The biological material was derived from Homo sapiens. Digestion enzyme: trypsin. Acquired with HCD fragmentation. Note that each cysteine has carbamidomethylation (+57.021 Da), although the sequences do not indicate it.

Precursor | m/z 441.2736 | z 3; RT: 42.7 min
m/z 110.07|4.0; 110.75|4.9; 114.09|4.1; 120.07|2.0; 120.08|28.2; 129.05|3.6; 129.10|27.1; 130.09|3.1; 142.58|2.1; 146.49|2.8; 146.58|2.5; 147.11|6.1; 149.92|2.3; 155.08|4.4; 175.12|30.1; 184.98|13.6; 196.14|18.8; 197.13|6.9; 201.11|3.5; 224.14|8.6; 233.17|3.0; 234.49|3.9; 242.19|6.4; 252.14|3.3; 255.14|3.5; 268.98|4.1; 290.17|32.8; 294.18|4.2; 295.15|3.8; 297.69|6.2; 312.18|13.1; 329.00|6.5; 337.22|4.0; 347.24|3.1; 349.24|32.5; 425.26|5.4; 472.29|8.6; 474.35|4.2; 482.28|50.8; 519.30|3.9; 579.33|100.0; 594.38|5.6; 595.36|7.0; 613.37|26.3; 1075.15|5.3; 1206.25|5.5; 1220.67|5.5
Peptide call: QLLKFIPGLHR [secure, 99%]
Theoretical neutral mass: 1320.8030 Da
Intensity explained: 60%
Measured neutral mass: 1320.799 Da
Residues the ladder does not order: Q1-I6
Peaks accounted for:
- H immonium, 110.07
- F immonium, 120.08
- PG internal, 155.08
- y1+, 175.12
- b2-H2O+, 224.14
- b4-H2O++, 233.17
- LK internal, 242.19
- y5++, 290.17
- y2-NH3+, 295.15
- y2+, 312.18
- b3-H2O+, 337.22
- y3+, 425.26
- y4+, 482.28
- y5+, 579.33
- b5-NH3+, 613.37